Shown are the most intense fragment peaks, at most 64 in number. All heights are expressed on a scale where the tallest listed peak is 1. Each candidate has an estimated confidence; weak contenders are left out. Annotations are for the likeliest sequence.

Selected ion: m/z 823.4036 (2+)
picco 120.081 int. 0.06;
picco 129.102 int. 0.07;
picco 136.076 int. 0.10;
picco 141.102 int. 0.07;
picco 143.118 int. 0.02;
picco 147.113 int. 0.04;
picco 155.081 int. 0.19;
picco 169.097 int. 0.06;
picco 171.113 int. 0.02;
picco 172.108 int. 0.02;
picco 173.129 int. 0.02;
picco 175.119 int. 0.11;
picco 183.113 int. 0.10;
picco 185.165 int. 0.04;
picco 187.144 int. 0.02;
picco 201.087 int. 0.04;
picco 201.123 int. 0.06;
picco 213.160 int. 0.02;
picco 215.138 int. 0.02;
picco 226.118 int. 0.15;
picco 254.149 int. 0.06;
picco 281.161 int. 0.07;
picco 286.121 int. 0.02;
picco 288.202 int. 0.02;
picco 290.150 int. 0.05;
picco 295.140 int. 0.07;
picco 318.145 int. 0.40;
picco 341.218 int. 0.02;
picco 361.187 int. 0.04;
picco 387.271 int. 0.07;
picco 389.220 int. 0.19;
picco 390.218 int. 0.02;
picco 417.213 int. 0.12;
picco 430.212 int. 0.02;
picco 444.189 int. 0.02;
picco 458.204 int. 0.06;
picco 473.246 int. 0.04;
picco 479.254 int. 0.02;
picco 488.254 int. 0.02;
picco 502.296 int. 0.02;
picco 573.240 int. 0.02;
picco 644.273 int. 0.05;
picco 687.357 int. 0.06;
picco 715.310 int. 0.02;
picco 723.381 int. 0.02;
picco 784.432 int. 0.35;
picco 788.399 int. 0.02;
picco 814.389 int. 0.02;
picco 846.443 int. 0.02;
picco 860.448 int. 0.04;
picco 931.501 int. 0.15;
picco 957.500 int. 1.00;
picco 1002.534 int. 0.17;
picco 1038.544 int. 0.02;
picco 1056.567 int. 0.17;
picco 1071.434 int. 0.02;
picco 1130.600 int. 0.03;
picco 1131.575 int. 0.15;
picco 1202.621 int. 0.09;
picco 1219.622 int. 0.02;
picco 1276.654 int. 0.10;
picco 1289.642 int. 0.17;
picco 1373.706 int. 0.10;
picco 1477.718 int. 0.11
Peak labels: 175.119 is y1 +R, 473.246 is y5, 784.432 is y8 +PTL, 931.501 is y9 +F, 1002.534 is y10 +A, 1131.575 is y11 +E, 1202.621 is y12 +A, 1289.642 is y13 +S, 1477.718 is y15 +GM, 169.097 is b2 +AP, 226.118 is b3 +G, 444.189 is b5 +MS, 644.273 is b7 +AE, 715.310 is b8 +A, 141.102 is a2, 814.389 is precursor-18^2+, 286.121 is internal PGM, 417.213 is internal AFPT, 120.081 is F immonium
Candidates:
#1 APGMSAEAFPTLGGPSR	0.99
Mods: none
Precursor mass error: -0.2 ppm
Explained intensity: 35%
Bond coverage: 10 of 16
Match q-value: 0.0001
Protein: RRM domain-containing protein (PANT1444_LOCUS3786, A0A7S0E5N5)
Observed mass: 1644.793 Da
Order not shown by the fragments: A1-P2, P10-L12, G13-S16
Likely interfering peptide: ISAPGYVPTEQDVLR, charge 2, m/z 822.93; its peaks: 201.123 is b2, 288.202 is y2, 387.271 is y3, 502.296 is y4, 860.448 is y7, 957.500 is y8, 1056.567 is y9, 1276.654 is y11, 1373.706 is y12

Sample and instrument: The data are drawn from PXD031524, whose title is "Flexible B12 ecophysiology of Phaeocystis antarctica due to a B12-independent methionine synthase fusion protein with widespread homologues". The sample was prepared from Phaeocystis antarctica. Protein digestion was performed with trypsin. The instrument in this experiment was Q Exactive.